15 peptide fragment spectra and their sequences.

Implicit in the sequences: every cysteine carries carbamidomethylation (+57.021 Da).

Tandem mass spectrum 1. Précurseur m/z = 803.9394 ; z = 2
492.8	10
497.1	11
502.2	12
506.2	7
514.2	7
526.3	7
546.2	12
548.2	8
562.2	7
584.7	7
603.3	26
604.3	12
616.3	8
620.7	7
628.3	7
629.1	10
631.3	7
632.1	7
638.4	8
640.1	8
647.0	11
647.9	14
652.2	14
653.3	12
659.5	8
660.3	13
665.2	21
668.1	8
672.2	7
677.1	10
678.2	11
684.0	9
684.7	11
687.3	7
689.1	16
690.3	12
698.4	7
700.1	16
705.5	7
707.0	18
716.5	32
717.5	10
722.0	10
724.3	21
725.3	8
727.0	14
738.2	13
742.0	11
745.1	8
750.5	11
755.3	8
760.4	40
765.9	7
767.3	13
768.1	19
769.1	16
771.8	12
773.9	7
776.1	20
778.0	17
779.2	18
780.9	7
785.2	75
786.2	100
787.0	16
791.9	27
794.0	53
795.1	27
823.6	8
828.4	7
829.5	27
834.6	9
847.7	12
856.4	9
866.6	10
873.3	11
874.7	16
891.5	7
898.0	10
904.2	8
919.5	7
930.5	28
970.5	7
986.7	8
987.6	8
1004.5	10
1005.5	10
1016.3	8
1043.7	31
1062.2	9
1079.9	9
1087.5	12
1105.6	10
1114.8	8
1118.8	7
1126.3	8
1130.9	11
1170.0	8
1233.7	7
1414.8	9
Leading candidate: EYAEALTLLTDLVR
Chance of being right: 0.99
Lower-ranked matches: none
Calculated monoisotopic mass: 1605.8614 Da
Mass error: +1.8 ppm
Bonds covered: 6 of 13
Residues the ladder does not order: E1-A5, D11-R14
Ions assigned:
502.2,y4
546.2,b5-H2O
603.3,y5
604.3,y5 M+1
698.4,y6-H2O
716.5,y6
717.5,y6 M+1
760.4,b7-H2O
829.5,y7
891.5,b8
930.5,y8
1004.5,b9
1043.7,y9
1087.5,b10-H2O
1105.6,b10
1414.8,b13-H2O

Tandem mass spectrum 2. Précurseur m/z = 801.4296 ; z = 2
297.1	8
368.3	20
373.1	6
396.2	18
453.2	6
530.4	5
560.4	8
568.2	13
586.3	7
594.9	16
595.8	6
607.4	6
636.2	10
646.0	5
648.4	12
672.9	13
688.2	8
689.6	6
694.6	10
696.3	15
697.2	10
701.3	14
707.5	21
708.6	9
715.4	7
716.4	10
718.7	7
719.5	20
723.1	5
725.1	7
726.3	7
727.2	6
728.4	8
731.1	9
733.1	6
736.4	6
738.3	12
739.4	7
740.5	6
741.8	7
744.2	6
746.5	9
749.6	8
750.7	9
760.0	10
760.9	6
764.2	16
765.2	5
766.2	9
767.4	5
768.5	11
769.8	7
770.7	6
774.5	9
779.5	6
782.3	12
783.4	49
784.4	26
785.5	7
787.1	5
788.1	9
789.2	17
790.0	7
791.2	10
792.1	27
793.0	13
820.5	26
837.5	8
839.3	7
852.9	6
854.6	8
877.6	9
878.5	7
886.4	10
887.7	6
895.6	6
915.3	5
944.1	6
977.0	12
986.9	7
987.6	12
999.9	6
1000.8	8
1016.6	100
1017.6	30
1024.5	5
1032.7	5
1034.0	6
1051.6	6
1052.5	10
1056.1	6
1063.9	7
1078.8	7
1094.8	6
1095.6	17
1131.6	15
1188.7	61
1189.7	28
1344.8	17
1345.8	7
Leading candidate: EQGVGDPVLFNSVLK
Chance of being right: 0.99
Lower-ranked matches: none
Calculated monoisotopic mass: 1600.8461 Da
Mass error: -0.9 ppm
Bonds covered: 7 of 14
Organism: Ceratopteris richardii
Residues the ladder does not order: E1-Q2, G3-V4, P7-V8, N11-K15
Ions assigned:
297.1,b3-H2O
396.2,b4-H2O
453.2,b5-H2O
560.4,y5
568.2,b6-H2O
586.3,b6
594.9,y11++
672.9,y13++
707.5,y6
708.6,y6 M+1
782.3,b8
820.5,y7
895.6,b9
1016.6,y9
1017.6,y9 M+1
1024.5,b10-H2O
1131.6,y10
1188.7,y11
1189.7,y11 M+1
1344.8,y13
1345.8,y13 M+1

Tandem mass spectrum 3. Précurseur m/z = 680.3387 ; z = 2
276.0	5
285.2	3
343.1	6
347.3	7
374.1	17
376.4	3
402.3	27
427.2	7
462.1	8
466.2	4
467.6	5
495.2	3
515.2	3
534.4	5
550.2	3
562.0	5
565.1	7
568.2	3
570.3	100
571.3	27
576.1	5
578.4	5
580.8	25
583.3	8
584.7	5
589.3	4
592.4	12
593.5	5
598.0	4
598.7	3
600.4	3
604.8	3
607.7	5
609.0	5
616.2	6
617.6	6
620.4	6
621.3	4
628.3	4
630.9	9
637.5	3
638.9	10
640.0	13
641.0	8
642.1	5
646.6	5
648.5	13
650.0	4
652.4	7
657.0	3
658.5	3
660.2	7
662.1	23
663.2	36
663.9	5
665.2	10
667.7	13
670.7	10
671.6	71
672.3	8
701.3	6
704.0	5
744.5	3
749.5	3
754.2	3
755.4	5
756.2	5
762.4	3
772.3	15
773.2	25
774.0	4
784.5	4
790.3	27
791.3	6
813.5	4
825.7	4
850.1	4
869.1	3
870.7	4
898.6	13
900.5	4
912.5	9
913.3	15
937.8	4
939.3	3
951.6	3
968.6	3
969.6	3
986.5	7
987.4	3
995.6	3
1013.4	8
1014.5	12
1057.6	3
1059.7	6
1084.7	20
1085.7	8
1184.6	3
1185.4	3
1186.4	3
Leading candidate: M[Oxidation]QADNTLPVAQR
Chance of being right: 0.99
Lower-ranked matches: none
Calculated monoisotopic mass: 1358.6612 Da
Mass error: +1.2 ppm
Bonds covered: 8 of 11
Residues the ladder does not order: M1-Q2, T6-L7, P8-V9
Ions assigned:
276.0,b2
285.2,y2-H2O
347.3,b3
374.1,y3
462.1,b4
570.3,y5
571.3,y5 M+1
576.1,b5
660.2,b6-NH3
671.6,p-H2O++
772.3,b7-H2O
773.2,b7-NH3
774.0,b7-NH3 M+1
784.5,y7
790.3,b7
791.3,b7 M+1
898.6,y8
986.5,b9
987.4,b9 M+1
1013.4,y9
1057.6,b10
1084.7,y10
1085.7,y10 M+1
1185.4,b11

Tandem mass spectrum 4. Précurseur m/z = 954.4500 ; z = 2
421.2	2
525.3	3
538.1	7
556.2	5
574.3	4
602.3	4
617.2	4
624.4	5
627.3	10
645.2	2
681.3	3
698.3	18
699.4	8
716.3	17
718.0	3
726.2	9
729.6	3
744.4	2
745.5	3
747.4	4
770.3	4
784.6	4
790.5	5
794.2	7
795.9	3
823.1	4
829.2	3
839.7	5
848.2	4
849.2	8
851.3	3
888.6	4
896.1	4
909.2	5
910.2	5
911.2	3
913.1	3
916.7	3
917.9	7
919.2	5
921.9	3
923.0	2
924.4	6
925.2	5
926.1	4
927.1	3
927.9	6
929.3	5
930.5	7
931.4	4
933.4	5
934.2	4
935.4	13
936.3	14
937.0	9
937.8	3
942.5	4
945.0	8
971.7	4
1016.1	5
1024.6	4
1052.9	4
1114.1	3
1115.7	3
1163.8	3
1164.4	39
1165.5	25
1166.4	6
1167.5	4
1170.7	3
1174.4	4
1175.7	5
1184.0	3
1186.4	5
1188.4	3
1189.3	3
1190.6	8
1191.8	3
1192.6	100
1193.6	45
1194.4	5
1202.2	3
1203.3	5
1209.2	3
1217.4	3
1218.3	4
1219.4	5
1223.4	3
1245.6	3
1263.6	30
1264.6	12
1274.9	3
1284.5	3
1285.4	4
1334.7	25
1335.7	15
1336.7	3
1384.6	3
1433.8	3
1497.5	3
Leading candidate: EDETVAAPADDGIVNTYK
Chance of being right: 0.99
Lower-ranked matches: none
Calculated monoisotopic mass: 1906.8796 Da
Mass error: +3.1 ppm
Bonds covered: 5 of 17
Organism: Ceratopteris richardii
Residues the ladder does not order: E1-V5, P8-I13, N15-K18
Ions assigned:
525.3,y4
556.2,b5-H2O
574.3,b5
617.2,a6
624.4,y5
627.3,b6-H2O
645.2,b6
698.3,b7-H2O
699.4,b7-H2O M+1
716.3,b7
1192.6,y11
1193.6,y11 M+1
1245.6,y12-H2O
1263.6,y12
1264.6,y12 M+1
1284.5,b13
1334.7,y13
1335.7,y13 M+1

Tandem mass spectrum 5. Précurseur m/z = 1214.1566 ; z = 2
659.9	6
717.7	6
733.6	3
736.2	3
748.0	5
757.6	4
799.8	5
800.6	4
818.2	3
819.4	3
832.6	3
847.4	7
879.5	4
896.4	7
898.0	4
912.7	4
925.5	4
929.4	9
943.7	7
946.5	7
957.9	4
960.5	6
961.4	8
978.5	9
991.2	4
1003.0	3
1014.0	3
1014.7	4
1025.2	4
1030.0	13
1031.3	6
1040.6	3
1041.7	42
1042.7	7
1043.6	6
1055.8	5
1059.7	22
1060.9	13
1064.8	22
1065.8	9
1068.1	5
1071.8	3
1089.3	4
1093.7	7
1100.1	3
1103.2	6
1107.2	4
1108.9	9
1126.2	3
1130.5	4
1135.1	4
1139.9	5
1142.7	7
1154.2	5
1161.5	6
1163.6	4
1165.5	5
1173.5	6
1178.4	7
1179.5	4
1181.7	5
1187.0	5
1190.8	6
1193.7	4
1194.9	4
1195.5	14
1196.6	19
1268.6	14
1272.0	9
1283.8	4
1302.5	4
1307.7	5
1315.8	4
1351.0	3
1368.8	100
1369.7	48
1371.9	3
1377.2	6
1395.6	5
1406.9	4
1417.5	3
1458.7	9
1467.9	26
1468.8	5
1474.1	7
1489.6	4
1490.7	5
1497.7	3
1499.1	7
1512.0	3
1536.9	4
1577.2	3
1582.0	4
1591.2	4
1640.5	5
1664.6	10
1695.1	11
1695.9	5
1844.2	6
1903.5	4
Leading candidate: LETFEINLVPEPVFDVPVLEK
Chance of being right: 0.90
Lower-ranked matches: none
Calculated monoisotopic mass: 2426.2985 Da
Mass error: +0.1 ppm
Bonds covered: 5 of 20
Organism: Ceratopteris richardii
Residues the ladder does not order: L1-I6, N7-L8, P10-E11, P12-V13, F14-K21
Ions assigned:
733.6,b6
946.5,y8
960.5,b8
1041.7,b9-H2O
1059.7,b9
1142.7,y10
1268.6,b11-NH3
1368.8,y12
1369.7,y12 M+1
1467.9,y13
1468.8,y13 M+1
1695.1,y15
1695.9,y15 M+1

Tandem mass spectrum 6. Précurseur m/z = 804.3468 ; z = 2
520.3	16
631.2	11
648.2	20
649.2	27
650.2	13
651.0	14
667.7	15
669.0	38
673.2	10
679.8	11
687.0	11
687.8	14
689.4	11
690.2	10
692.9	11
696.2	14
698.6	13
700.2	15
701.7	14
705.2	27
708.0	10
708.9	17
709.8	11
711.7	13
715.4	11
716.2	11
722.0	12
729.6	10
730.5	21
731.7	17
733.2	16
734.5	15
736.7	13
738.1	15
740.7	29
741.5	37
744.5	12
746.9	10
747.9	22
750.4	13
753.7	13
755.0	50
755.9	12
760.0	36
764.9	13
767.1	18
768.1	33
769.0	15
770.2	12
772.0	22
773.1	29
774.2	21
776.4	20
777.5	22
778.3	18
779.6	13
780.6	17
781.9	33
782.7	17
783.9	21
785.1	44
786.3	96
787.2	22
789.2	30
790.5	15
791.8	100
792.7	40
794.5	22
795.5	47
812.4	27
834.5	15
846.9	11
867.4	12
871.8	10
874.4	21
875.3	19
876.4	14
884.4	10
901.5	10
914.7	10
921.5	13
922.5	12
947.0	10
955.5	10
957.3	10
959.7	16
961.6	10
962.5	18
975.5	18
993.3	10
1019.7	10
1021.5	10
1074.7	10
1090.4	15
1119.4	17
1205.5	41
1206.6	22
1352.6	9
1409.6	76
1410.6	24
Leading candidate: VVGFDDYYEEESR
Chance of being right: 0.99
Lower-ranked matches: none
Calculated monoisotopic mass: 1606.6787 Da
Mass error: +0.2 ppm
Bonds covered: 9 of 12
Organism: Ceratopteris richardii
Residues the ladder does not order: E10-R13
Ions assigned:
520.3,y4
649.2,y5
650.2,y5 M+1
755.0,y12++
795.5,p-H2O++
812.4,y6
975.5,y7
1090.4,y8
1205.5,y9
1206.6,y9 M+1
1352.6,y10
1409.6,y11
1410.6,y11 M+1

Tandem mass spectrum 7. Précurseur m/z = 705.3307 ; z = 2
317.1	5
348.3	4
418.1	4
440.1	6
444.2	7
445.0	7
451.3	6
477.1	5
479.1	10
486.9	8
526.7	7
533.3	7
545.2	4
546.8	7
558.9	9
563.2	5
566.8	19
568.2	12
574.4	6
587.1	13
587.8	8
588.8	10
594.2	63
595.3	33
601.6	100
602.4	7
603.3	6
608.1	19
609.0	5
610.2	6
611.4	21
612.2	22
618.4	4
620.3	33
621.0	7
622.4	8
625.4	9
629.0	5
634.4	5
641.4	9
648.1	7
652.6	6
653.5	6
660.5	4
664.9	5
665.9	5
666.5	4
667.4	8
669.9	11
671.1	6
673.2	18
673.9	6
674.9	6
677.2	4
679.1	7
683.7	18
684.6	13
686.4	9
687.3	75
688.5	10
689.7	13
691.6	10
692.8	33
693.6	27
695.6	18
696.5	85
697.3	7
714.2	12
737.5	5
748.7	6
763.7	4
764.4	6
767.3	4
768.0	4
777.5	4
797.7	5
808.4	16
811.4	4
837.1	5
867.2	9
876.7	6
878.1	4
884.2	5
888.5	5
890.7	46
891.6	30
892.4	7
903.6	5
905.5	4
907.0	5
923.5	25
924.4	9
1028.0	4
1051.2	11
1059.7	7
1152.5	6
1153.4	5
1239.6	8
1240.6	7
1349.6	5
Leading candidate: AVSTQDAENFAEK
Chance of being right: 0.99
Lower-ranked matches: none
Calculated monoisotopic mass: 1408.6470 Da
Mass error: -0.1 ppm
Bonds covered: 8 of 12
Organism: Ceratopteris richardii
Residues the ladder does not order: N9-K13
Ions assigned:
477.1,y4-NH3
486.9,b5
608.1,y5
609.0,y5 M+1
611.4,y11-H2O++
620.3,y11++
669.9,y12++
673.2,b7
696.5,p-H2O++
808.4,y7
923.5,y8
924.4,y8 M+1
1051.2,y9
1152.5,y10
1153.4,y10 M+1
1239.6,y11
1240.6,y11 M+1

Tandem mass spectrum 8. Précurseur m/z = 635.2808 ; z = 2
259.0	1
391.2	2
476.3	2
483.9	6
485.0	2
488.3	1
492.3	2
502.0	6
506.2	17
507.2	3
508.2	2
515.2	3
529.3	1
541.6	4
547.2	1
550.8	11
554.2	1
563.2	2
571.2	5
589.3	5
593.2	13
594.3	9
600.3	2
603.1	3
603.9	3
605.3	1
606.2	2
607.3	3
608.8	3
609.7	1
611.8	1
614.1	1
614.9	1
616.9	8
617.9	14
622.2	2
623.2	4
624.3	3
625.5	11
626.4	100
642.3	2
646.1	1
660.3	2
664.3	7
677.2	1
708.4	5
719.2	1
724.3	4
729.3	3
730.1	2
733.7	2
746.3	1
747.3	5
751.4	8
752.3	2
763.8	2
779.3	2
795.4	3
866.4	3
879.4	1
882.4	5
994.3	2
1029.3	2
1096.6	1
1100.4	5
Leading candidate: QM[Oxidation]DQSASPFSR
Chance of being right: 0.99
Lower-ranked matches: none
Calculated monoisotopic mass: 1268.5456 Da
Mass error: +1.2 ppm
Bonds covered: 6 of 10
Organism: Ceratopteris richardii
Residues the ladder does not order: D3-Q4, P8-R11
Ions assigned:
502.0,b4-NH3
506.2,y4
507.2,y4 M+1
571.2,y10++
589.3,b5-NH3
593.2,y5
626.4,p-H2O++
660.3,b6-NH3
664.3,y6
747.3,b7-NH3
751.4,y7
752.3,y7 M+1
994.3,y9

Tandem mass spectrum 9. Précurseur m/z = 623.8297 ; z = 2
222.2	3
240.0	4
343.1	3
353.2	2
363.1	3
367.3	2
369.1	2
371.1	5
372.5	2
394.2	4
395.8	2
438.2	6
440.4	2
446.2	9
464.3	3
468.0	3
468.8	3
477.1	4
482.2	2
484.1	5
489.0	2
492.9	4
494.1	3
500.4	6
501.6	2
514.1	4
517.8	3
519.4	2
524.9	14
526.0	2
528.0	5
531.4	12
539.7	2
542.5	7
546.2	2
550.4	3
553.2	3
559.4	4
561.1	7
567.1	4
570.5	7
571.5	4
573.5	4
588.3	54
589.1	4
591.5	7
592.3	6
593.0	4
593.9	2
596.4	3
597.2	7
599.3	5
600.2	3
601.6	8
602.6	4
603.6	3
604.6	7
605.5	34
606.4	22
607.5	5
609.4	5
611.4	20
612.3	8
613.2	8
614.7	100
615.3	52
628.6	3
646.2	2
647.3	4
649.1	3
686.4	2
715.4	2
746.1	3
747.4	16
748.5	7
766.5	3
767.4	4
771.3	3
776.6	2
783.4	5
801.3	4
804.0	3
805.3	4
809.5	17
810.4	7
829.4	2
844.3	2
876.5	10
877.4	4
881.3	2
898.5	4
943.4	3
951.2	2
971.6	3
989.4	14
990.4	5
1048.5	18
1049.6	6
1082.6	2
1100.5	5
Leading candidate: EKLESVDGIEK
Chance of being right: 0.99
Lower-ranked matches: none
Calculated monoisotopic mass: 1245.6452 Da
Mass error: -0.3 ppm
Bonds covered: 5 of 10
Organism: Ceratopteris richardii
Residues the ladder does not order: E1-K2, S5-V6, G8-K11
Ions assigned:
240.0,b2-H2O
353.2,b3-H2O
446.2,y4
482.2,b4-H2O
614.7,p-H2O++
686.4,b6
747.4,y7
748.5,y7 M+1
783.4,b7-H2O
876.5,y8
877.4,y8 M+1
989.4,y9
990.4,y9 M+1
1082.6,b10-H2O

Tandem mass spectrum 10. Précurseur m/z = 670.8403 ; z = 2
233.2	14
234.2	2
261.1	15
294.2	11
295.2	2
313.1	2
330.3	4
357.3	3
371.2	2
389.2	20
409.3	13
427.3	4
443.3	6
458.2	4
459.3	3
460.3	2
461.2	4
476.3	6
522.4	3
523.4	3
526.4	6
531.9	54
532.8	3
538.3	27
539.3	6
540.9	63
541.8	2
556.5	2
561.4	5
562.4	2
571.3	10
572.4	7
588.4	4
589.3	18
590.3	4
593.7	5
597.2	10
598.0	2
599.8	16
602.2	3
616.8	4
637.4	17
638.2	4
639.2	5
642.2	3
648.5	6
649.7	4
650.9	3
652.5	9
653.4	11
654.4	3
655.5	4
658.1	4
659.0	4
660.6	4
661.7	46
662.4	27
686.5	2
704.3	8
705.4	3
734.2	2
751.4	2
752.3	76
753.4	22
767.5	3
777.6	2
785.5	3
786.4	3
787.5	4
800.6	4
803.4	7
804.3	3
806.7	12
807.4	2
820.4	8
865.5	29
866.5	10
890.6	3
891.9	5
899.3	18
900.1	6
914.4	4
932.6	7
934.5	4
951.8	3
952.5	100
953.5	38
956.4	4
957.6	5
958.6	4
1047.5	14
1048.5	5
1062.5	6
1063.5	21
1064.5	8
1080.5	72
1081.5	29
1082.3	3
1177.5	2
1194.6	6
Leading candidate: FLQSLDVEDFK
Chance of being right: 0.99
Lower-ranked matches: none
Calculated monoisotopic mass: 1339.6660 Da
Mass error: +0.0 ppm
Bonds covered: 10 of 10
Organism: Ceratopteris richardii
Residues the ladder does not order: none
Ions assigned:
233.2,a2
261.1,b2
294.2,y2
371.2,b3-H2O
389.2,b3
409.3,y3
458.2,b4-H2O
476.3,b4
531.9,y9-H2O++
538.3,y4
539.3,y4 M+1
540.9,y9++
561.4,a5
571.3,b5-H2O
589.3,b5
590.3,b5 M+1
597.2,y10++
637.4,y5
638.2,y5 M+1
661.7,p-H2O++
704.3,b6
705.4,b6 M+1
752.3,y6
753.4,y6 M+1
785.5,b7-H2O
803.4,b7
804.3,b7 M+1
865.5,y7
866.5,y7 M+1
914.4,b8-H2O
932.6,b8
934.5,y8-H2O
952.5,y8
953.5,y8 M+1
1047.5,b9
1048.5,b9 M+1
1062.5,y9-H2O
1063.5,y9-NH3
1064.5,y9-NH3 M+1
1080.5,y9
1081.5,y9 M+1
1177.5,b10-NH3
1194.6,b10

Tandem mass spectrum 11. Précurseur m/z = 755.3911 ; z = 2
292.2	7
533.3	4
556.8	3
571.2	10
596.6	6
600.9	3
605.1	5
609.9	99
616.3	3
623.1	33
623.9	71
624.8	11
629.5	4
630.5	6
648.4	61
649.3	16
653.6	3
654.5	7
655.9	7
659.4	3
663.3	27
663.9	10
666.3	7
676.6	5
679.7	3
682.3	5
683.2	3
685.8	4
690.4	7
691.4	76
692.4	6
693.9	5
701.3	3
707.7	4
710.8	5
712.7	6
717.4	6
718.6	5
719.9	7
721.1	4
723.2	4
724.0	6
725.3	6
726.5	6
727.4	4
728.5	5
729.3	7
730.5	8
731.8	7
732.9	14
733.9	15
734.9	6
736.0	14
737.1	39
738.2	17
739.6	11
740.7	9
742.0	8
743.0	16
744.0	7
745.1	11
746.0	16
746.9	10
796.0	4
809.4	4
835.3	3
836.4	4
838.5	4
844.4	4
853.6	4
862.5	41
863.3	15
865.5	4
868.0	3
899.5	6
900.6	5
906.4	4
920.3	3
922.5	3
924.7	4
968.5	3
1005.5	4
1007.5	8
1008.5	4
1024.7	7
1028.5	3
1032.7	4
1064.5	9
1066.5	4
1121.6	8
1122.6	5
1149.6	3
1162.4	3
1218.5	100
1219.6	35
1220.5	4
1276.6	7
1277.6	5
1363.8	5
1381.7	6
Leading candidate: KYPGGPFDPLGFSK
Chance of being right: 0.99
Lower-ranked matches: none
Calculated monoisotopic mass: 1508.7664 Da
Mass error: +0.8 ppm
Bonds covered: 7 of 13
Organism: Ceratopteris richardii
Residues the ladder does not order: P6-D8, P9-F12, S13-K14
Ions assigned:
292.2,b2
609.9,y12++
648.4,y6
649.3,y6 M+1
691.4,y13++
729.3,b7-H2O
844.4,b8-H2O
862.5,b8
863.3,b8 M+1
1007.5,y9
1008.5,y9 M+1
1064.5,y10
1121.6,y11
1122.6,y11 M+1
1218.5,y12
1219.6,y12 M+1
1276.6,b12
1277.6,b12 M+1
1381.7,y13

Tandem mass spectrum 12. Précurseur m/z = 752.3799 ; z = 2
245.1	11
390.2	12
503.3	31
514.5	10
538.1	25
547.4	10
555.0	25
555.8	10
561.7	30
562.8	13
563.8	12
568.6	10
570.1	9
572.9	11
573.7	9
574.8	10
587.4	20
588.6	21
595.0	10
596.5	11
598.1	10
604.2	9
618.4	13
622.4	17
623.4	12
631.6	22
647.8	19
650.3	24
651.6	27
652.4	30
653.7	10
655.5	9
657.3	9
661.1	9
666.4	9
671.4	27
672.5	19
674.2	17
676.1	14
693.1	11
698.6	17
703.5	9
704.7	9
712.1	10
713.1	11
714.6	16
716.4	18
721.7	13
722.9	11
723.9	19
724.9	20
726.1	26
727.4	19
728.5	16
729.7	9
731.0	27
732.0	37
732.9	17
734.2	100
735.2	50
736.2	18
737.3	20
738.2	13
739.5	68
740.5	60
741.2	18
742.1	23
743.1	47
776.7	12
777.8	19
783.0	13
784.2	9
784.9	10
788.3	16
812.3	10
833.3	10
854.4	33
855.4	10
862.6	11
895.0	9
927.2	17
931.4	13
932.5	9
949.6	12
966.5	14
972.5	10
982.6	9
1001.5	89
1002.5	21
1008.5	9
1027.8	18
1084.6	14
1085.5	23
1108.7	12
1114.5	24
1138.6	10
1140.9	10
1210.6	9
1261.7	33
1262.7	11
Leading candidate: LEFLFDSNPFFK
Chance of being right: 0.99
Lower-ranked matches: none
Calculated monoisotopic mass: 1502.7446 Da
Mass error: +0.5 ppm
Bonds covered: 8 of 11
Organism: Ceratopteris richardii
Residues the ladder does not order: L1-E2, P9-F10, F11-K12
Ions assigned:
390.2,b3
503.3,b4
650.3,b5
652.4,y5
739.5,y6
743.1,p-H2O++
854.4,y7
855.4,y7 M+1
966.5,b8
1001.5,y8
1002.5,y8 M+1
1114.5,y9
1210.6,b10
1261.7,y10
1262.7,y10 M+1

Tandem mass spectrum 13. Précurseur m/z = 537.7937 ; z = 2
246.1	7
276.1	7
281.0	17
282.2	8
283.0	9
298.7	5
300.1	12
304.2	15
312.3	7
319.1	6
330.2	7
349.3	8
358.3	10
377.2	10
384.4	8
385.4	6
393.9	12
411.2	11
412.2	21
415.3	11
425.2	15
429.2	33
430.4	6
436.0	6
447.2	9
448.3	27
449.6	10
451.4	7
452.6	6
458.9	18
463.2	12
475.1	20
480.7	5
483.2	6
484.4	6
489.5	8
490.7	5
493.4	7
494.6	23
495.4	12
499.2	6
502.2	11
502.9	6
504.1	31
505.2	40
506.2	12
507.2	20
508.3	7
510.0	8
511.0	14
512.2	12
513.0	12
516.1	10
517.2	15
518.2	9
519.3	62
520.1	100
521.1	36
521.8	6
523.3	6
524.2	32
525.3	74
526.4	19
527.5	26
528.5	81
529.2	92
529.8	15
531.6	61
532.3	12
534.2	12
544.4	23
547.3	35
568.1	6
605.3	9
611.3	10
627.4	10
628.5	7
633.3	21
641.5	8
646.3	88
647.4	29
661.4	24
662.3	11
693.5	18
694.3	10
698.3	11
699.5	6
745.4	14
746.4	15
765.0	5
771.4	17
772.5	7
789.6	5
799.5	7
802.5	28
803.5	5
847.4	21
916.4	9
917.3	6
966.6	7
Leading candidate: ASNGVVVATEK
Chance of being right: 0.99
Lower-ranked matches: none
Calculated monoisotopic mass: 1073.5717 Da
Mass error: +1.1 ppm
Bonds covered: 8 of 10
Organism: Ceratopteris richardii
Residues the ladder does not order: A1-S2, E10-K11
Ions assigned:
276.1,y2
330.2,b4
377.2,y3
411.2,b5-H2O
412.2,b5-NH3
429.2,b5
448.3,y4
458.9,y9++
547.3,y5
627.4,b7
646.3,y6
647.4,y6 M+1
698.3,b8
699.5,b8 M+1
745.4,y7
799.5,b9
802.5,y8
803.5,y8 M+1
916.4,y9
917.3,y9 M+1

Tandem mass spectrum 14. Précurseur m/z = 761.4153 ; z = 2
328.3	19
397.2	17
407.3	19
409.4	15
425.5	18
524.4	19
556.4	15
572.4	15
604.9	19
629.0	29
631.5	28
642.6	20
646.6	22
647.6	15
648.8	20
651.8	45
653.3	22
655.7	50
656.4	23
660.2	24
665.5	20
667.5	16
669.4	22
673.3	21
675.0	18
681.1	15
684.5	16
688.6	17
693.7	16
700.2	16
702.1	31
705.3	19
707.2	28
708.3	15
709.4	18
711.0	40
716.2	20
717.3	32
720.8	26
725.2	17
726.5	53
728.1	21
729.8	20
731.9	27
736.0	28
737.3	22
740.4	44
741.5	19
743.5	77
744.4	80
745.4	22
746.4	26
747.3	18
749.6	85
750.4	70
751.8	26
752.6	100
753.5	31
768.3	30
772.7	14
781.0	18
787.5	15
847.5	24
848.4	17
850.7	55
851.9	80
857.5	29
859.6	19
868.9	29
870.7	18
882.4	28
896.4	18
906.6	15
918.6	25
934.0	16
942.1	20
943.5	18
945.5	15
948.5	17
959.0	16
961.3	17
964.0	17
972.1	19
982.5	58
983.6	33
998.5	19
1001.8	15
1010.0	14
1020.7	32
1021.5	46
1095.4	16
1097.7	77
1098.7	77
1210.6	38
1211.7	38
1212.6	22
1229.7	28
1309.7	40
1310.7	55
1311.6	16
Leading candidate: IVVLDTLDEMVFK
Chance of being right: 0.99
Lower-ranked matches: none
Calculated monoisotopic mass: 1520.8160 Da
Mass error: +0.0 ppm
Bonds covered: 7 of 12
Residues the ladder does not order: I1-V2, T6-L7, M10-K13
Ions assigned:
397.2,a4
407.3,b4-H2O
425.5,b4
524.4,y4
653.3,y5
655.7,y11++
752.6,p-H2O++
768.3,y6
982.5,y8
983.6,y8 M+1
998.5,b9
1097.7,y9
1210.6,y10
1309.7,y11

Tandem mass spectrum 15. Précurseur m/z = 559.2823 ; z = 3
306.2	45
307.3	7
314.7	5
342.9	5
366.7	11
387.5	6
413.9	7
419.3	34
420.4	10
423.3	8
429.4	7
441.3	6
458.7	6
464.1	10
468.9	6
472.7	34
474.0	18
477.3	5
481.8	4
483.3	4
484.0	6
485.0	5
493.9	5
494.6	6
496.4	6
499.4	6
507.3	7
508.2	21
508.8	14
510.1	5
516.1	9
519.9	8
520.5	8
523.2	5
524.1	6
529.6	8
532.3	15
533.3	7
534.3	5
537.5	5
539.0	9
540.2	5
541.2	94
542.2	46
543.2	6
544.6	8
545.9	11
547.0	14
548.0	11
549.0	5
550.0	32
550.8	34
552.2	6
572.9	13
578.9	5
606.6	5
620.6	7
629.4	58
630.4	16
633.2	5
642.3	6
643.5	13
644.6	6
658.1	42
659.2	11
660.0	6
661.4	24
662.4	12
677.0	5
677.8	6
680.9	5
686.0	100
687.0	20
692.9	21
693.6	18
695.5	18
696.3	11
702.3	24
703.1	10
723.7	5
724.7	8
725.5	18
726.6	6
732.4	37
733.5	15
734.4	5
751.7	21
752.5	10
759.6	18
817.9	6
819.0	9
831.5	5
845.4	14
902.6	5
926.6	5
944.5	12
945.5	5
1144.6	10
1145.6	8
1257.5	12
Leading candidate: ASDSANLDAVAELLMR
Chance of being right: 0.99
Lower-ranked matches: none
Calculated monoisotopic mass: 1674.8247 Da
Mass error: +0.2 ppm
Bonds covered: 11 of 15
Organism: Ceratopteris richardii
Residues the ladder does not order: A1-S2, A5-D8
Ions assigned:
306.2,y2
366.7,y6++
419.3,y3
420.4,y3 M+1
423.3,b9++
472.7,b10++
508.2,b11++
532.3,y4
533.3,y4 M+1
572.9,b12++
629.4,b13++
642.3,b7-NH3
643.5,y5-H2O
644.6,y5-H2O M+1
658.1,y12++
661.4,y5
662.4,y5 M+1
686.0,b14++
692.9,y13-H2O++
702.3,y13++
732.4,y6
733.5,y6 M+1
751.7,b15++
759.6,y14++
831.5,y7
845.4,b9
902.6,y8
944.5,b10
945.5,b10 M+1
1144.6,b12
1145.6,b12 M+1
1257.5,b13

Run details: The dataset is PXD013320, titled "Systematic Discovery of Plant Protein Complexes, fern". The sample under study is from Ceratopteris richardii. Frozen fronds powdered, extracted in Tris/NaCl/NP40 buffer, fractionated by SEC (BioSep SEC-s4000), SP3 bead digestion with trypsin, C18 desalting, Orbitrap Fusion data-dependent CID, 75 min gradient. The peptides result from digestion with trypsin. The measurements were made on Orbitrap Fusion. Fragment tolerance: 0.5 m/z.